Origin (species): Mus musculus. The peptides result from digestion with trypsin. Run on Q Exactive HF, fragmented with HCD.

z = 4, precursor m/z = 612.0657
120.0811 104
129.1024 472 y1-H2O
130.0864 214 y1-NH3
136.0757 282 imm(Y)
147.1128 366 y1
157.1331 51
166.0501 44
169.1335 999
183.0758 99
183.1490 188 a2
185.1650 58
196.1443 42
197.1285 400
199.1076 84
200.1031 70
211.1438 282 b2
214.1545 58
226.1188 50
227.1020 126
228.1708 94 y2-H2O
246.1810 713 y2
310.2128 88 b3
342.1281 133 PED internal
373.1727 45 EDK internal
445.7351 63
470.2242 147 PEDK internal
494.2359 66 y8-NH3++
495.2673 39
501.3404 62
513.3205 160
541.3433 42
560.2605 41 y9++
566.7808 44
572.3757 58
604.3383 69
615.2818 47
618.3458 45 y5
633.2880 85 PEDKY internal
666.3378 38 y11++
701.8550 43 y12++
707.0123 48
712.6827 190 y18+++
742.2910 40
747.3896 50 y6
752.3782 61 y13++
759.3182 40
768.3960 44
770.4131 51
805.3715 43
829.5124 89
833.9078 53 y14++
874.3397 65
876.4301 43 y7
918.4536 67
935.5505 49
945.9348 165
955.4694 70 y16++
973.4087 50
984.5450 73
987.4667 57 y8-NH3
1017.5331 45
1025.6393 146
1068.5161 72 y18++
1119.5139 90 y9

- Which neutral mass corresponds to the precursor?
  M = (m/z − 1.00728) × 4 = 2444.234 Da.

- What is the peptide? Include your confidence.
  IPVPEDKYTALVDQEEKEDVK 0.99

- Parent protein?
  ATP synthase peripheral stalk subunit d, mitochondrial (Atp5pd, Q9DCX2), residues 79 to 99.